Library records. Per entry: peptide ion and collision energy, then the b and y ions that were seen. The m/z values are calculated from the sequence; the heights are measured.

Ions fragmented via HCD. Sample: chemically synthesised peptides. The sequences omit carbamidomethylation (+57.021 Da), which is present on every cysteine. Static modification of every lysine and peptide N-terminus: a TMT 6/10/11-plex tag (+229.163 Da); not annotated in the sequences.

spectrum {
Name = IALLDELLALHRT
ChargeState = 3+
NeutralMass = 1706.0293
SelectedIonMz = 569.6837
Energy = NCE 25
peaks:
1. [263.658,7] = y4^2
2. [276.167,14] = y2
3. [299.177,18] = y5^2
4. [355.719,29] = y6^2
5. [412.261,14] = y7^2
6. [413.226,46] = y3
7. [476.782,11] = y8^2
8. [526.310,54] = y4
9. [527.375,18] = b3
10. [534.296,4] = y9^2
11. [597.347,100] = y5
12. [640.460,21] = b4
13. [710.431,54] = y6
14. [716.442,7] = b11^2
15. [755.486,25] = b5
16. [823.515,7] = y7
17. [884.529,64] = b6
18. [997.613,36] = b7
19. [1110.697,4] = b8
}

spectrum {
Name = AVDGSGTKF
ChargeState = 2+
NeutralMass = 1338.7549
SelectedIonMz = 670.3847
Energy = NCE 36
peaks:
1. [166.086,2] = y1
2. [301.207,43] = b1
3. [400.276,25] = b2
4. [515.303,100] = b3
5. [523.344,10] = y2
6. [572.324,5] = b4
7. [587.845,10] = b8^2
8. [624.392,3] = y3
9. [659.356,6] = b5
10. [681.413,8] = y4
11. [716.378,3] = b6
12. [768.445,7] = y5
13. [817.425,4] = b7
14. [825.467,93] = y6
15. [940.494,42] = y7
16. [1039.562,18] = y8
}

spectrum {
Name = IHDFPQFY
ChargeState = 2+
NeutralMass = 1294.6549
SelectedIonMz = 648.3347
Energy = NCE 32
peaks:
1. [182.081,5] = y1
2. [329.150,11] = y2
3. [343.254,9] = b1
4. [371.708,36] = b4^2
5. [420.234,20] = b5^2
6. [480.313,9] = b2
7. [484.264,34] = b6^2
8. [554.261,9] = y4
9. [557.798,4] = b7^2
10. [595.340,79] = b3
11. [701.329,1] = y5
12. [742.409,100] = b4
13. [839.461,3] = b5
14. [967.520,20] = b6
}

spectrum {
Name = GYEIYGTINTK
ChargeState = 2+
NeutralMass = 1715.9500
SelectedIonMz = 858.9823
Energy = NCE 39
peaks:
1. [287.192,25] = b1
2. [376.276,33] = y1
3. [450.255,25] = b2
4. [477.323,23] = y2
5. [579.298,100] = b3
6. [591.366,34] = y3
7. [692.382,52] = b4
8. [704.450,15] = y4
9. [805.498,9] = y5
10. [855.445,27] = b5
11. [862.520,29] = y6
12. [912.466,16] = b6
13. [1013.514,23] = b7
14. [1025.583,24] = y7
15. [1126.598,7] = b8
16. [1138.667,8] = y8
17. [1240.641,7] = b9
18. [1267.710,3] = y9
19. [1341.689,4] = b10
}

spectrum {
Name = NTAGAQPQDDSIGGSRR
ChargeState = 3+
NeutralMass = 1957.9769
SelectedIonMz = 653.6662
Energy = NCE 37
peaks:
1. [175.119,23] = y1
2. [238.140,2] = y4^2
3. [266.651,5] = y5^2
4. [323.193,8] = y6^2
5. [344.213,12] = b1
6. [366.709,100] = y7^2
7. [424.223,54] = y8^2
8. [445.261,11] = b2
9. [481.736,5] = y9^2
10. [516.298,17] = b3
11. [532.295,11] = y5
12. [573.319,45] = b4
13. [594.292,37] = y11^2
14. [644.357,58] = b5
15. [658.321,2] = y12^2
16. [722.350,5] = y14^2
17. [732.411,9] = y7
18. [757.869,5] = y15^2
19. [772.415,60] = b6
20. [808.393,5] = y16^2
21. [847.438,6] = y8
22. [892.940,6] = b16^2
23. [962.465,3] = y9
24. [1112.553,6] = b9
25. [1187.576,3] = y11
26. [1227.580,6] = b10
}

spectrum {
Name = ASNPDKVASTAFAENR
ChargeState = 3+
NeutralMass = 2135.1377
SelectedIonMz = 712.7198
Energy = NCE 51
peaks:
1. [145.085,2] = y2^2
2. [175.119,100] = y1
3. [245.124,2] = y4^2
4. [289.162,94] = y2
5. [301.207,95] = b1
6. [388.239,73] = b2
7. [418.204,8] = y3
8. [489.242,13] = y4
9. [502.282,89] = b3
10. [536.314,53] = b6^2
11. [585.848,20] = b7^2
12. [599.335,13] = b4
13. [621.366,16] = b8^2
14. [636.310,11] = y5
15. [664.882,11] = b9^2
16. [707.347,12] = y6
17. [714.362,72] = b5
18. [808.395,7] = y7
19. [895.427,12] = y8
20. [966.464,16] = y9
21. [1065.532,6] = y10
}

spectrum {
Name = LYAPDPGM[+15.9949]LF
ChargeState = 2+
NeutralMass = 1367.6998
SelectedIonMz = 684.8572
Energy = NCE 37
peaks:
1. [166.086,5] = y1
2. [279.170,6] = y2
3. [343.254,18] = b1
4. [426.206,1] = y3
5. [506.318,19] = b2
6. [577.355,38] = b3
7. [580.280,3] = y5
8. [674.407,3] = b4
9. [789.434,100] = b5
10. [943.509,30] = b7
11. [1090.544,6] = b8
}

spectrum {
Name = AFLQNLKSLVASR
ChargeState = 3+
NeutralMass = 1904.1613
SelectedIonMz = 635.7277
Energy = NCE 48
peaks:
1. [175.119,82] = y1
2. [262.151,16] = y2
3. [301.207,100] = b1
4. [333.188,22] = y3
5. [432.257,16] = y4
6. [448.276,100] = b2
7. [495.319,3] = y7^2
8. [545.341,10] = y5
9. [551.861,4] = y8^2
10. [561.360,49] = b3
11. [608.882,4] = y9^2
12. [632.373,20] = y6
13. [637.405,18] = b7^2
14. [672.912,6] = y10^2
15. [680.921,15] = b8^2
16. [689.418,27] = b4
17. [729.454,4] = y11^2
18. [737.463,4] = b9^2
19. [786.997,1] = b10^2
20. [802.988,3] = y12^2
21. [803.461,30] = b5
22. [866.032,3] = b12^2
23. [916.545,10] = b6
24. [989.630,4] = y7
25. [1102.715,2] = y8
26. [1216.757,5] = y9
27. [1344.816,3] = y10
}

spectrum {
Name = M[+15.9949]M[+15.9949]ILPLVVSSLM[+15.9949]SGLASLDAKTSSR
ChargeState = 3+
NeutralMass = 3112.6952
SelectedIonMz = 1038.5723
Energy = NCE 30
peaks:
1. [439.766,100] = y6^2
2. [750.409,22] = b4
3. [978.517,11] = y17^2
4. [1059.614,11] = b7
5. [1182.654,33] = y21^2
6. [1193.669,22] = y9
7. [1239.196,11] = y22^2
8. [1264.706,22] = y10
}

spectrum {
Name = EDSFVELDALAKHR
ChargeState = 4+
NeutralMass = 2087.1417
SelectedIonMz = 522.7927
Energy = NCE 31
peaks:
1. [175.119,10] = y1
2. [308.870,1] = y6^3
3. [312.178,2] = y2
4. [335.222,3] = y3^2
5. [347.212,1] = y7^3
6. [359.213,2] = b1
7. [370.740,12] = y4^2
8. [384.907,3] = y8^3
9. [427.282,13] = y5^2
10. [460.944,1] = y10^3
11. [462.801,51] = y6^2
12. [474.240,9] = b2
13. [520.314,89] = y7^2
14. [561.272,40] = b3
15. [576.856,77] = y8^2
16. [641.377,100] = y9^2
17. [690.912,19] = y10^2
18. [708.340,64] = b4
19. [740.473,1] = y4
20. [807.409,14] = b5
21. [936.451,10] = b6
}